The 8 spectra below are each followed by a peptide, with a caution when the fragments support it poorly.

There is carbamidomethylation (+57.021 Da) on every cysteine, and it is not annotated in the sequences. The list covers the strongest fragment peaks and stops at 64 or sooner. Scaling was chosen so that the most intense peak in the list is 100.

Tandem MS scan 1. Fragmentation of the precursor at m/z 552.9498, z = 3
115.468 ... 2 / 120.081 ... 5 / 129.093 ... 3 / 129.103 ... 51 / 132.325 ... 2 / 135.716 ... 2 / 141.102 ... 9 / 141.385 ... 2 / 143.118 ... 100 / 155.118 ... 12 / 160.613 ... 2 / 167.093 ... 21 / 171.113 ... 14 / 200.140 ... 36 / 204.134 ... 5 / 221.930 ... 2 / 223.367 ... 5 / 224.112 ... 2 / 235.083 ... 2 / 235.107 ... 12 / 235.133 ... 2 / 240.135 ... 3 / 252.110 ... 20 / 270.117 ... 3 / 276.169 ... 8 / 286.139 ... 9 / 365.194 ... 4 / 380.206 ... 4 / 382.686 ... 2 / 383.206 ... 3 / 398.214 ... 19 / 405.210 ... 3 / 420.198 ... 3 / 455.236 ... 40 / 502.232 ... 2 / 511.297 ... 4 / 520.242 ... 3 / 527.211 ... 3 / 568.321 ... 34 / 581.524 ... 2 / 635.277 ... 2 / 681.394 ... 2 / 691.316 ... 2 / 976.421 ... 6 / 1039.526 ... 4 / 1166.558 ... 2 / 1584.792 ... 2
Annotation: no assignments
Call: unidentified

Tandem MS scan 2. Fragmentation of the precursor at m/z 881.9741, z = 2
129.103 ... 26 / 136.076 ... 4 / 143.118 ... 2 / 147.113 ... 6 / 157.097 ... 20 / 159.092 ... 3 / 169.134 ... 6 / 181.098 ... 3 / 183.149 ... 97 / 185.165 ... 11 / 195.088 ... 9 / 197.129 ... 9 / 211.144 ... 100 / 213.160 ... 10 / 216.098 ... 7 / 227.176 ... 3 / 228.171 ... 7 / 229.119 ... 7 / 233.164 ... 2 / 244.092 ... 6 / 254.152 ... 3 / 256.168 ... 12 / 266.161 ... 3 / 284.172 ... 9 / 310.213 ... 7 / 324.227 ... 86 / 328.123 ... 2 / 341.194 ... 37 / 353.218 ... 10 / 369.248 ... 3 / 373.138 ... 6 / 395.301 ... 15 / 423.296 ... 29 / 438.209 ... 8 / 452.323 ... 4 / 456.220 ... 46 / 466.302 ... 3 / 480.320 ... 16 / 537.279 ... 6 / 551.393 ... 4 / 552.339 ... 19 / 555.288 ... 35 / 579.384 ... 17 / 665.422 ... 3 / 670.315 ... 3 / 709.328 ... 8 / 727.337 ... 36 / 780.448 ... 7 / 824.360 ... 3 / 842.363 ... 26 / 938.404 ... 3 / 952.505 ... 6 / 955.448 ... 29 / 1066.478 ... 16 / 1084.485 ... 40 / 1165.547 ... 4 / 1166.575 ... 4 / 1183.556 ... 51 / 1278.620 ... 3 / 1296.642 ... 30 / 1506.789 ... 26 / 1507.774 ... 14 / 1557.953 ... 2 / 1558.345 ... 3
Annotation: no assignments
Call: no confident match

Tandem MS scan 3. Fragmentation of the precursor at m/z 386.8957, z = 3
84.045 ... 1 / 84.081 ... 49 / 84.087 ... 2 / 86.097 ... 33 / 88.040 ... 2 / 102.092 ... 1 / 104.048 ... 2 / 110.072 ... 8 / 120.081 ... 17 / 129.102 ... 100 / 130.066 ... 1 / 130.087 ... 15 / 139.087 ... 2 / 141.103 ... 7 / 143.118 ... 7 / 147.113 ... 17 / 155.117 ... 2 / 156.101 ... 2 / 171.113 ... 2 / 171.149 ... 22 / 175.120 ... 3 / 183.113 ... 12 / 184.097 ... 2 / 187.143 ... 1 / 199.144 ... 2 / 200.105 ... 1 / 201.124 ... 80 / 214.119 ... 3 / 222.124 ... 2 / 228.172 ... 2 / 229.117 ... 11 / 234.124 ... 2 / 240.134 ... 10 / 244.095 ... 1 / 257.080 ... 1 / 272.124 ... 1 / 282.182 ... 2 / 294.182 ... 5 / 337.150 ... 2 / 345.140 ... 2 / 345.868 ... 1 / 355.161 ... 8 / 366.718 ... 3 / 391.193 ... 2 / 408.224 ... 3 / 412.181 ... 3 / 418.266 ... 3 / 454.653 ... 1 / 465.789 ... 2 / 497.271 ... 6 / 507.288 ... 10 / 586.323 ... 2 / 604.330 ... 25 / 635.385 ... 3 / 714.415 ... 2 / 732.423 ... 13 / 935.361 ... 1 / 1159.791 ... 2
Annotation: 147.11 -> y1 | 418.27 -> y4 | 604.33 -> y6 | 732.42 -> y7 | 366.72 -> y7 2+ | 465.79 -> y9 2+ | 229.12 -> b2 | 129.10 -> y1-H2O | 130.09 -> y1-NH3 | 586.32 -> y6-H2O | 714.42 -> y7-H2O | 88.04 -> a1 | 201.12 -> a2 | 244.10 -> int GEG | 345.14 -> int GEGT | 84.05 -> Imm-E-H2O | 84.08 -> Imm-K-NH3 | 86.10 -> Imm-L/I
Call: DLVVKGEGTLK
Assignment confidence: very likely
PTMs: none | Calculated mass: 1157.6656 Da | Error: -0.3 ppm | Protein match: Isocitrate dehydrogenase [NADP] (BJF96_g7104, A0A2J8E5U6) | Taxon: Verticillium dahliae

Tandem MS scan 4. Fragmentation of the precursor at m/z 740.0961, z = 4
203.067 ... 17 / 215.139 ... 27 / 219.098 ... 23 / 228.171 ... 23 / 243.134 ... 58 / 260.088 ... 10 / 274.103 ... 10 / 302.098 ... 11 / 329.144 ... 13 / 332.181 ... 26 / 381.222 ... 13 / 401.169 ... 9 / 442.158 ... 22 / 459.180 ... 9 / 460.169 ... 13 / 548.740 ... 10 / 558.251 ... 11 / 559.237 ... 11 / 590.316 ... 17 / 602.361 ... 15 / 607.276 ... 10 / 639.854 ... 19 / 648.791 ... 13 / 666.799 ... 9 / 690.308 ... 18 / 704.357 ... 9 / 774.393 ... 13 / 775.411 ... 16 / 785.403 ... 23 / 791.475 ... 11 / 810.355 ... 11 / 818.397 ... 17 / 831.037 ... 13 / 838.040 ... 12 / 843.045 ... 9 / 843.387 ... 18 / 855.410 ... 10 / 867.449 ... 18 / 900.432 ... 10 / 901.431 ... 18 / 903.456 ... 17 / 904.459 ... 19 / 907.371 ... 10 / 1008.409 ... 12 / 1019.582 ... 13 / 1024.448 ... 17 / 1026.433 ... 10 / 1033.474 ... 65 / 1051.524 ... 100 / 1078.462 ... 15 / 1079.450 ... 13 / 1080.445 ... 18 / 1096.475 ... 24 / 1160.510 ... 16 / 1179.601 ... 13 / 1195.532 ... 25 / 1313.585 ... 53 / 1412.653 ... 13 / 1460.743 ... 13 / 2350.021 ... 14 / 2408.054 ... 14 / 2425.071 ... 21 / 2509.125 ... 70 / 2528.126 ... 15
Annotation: no assignments
Call: not identified

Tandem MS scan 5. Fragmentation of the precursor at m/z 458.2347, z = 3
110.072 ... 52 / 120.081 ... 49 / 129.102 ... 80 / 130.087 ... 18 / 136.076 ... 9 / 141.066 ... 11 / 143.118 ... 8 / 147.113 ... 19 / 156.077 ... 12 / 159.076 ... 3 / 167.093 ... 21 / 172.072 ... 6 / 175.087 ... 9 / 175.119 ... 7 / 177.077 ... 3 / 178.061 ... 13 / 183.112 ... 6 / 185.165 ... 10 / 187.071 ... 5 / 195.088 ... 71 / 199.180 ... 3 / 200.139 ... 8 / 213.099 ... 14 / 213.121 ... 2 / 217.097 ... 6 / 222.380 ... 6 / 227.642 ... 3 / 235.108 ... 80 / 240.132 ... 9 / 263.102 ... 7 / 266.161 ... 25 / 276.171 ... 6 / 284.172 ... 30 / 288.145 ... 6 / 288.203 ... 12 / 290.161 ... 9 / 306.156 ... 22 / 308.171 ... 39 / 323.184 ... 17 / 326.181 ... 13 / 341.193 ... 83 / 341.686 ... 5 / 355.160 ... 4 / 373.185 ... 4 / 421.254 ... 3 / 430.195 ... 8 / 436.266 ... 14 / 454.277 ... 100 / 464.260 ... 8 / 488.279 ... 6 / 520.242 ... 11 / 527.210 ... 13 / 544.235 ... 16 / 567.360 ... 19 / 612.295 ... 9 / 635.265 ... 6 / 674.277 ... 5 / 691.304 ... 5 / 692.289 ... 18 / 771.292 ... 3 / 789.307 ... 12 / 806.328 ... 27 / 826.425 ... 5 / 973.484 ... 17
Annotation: no assignments
Call: unknown

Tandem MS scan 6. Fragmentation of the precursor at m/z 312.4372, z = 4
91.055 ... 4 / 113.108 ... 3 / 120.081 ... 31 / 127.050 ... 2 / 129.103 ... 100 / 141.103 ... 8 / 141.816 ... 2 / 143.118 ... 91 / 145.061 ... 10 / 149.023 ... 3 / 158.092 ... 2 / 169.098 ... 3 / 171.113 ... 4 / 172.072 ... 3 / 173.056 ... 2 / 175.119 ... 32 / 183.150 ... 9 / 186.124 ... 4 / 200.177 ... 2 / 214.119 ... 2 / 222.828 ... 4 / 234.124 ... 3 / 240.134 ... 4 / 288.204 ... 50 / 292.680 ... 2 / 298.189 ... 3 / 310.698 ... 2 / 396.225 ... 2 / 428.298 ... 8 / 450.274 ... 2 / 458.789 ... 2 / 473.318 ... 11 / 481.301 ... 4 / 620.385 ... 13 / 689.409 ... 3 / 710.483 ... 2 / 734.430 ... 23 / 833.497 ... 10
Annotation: no assignments
Call: no reliable match

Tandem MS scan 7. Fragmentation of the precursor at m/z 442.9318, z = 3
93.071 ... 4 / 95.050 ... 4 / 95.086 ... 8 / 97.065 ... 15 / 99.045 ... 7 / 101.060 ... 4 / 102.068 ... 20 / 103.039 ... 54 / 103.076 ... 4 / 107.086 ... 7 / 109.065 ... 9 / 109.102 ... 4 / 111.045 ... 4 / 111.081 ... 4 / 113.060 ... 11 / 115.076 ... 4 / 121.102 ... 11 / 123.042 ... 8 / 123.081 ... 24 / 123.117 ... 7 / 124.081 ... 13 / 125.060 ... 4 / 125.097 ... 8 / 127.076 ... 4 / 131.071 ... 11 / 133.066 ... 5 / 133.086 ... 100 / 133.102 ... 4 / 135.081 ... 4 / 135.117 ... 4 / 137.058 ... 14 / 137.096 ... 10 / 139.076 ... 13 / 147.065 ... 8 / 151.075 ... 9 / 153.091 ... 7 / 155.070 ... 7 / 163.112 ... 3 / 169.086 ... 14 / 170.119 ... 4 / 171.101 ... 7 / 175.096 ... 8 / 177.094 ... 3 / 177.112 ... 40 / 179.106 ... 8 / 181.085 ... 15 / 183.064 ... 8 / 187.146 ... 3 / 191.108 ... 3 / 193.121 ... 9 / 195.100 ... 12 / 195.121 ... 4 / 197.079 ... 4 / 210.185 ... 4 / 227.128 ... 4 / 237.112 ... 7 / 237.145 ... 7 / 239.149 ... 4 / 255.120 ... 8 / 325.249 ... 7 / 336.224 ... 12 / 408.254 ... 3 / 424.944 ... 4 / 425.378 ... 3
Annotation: no assignments
Call: unknown

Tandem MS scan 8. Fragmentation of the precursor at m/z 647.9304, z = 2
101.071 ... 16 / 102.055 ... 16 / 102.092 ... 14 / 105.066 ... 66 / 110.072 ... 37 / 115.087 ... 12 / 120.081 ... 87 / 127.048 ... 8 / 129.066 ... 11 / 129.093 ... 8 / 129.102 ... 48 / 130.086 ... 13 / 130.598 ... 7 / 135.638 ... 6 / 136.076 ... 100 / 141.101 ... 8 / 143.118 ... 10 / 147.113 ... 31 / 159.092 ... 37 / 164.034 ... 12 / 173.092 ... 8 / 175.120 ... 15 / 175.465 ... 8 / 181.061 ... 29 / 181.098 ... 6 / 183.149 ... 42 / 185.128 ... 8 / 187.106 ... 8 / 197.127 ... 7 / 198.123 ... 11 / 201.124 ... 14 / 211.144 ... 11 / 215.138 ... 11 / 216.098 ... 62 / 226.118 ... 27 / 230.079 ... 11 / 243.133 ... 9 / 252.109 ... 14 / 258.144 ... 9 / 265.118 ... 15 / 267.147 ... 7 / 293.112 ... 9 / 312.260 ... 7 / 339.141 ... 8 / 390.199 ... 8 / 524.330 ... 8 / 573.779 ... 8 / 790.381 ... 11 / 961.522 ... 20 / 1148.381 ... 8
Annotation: no assignments
Call: not identified

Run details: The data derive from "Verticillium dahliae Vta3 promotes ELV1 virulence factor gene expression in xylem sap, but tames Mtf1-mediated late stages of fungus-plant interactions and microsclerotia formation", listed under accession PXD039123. The sample material stems from Verticillium dahliae JR2. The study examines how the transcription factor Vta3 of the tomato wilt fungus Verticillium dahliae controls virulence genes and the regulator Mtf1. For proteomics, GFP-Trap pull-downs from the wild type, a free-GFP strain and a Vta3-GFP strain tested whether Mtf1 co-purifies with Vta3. The digest was prepared with trypsin. Analysis was carried out on Q Exactive HF. The software merged each recognised isotope cluster into one peak at charge 1.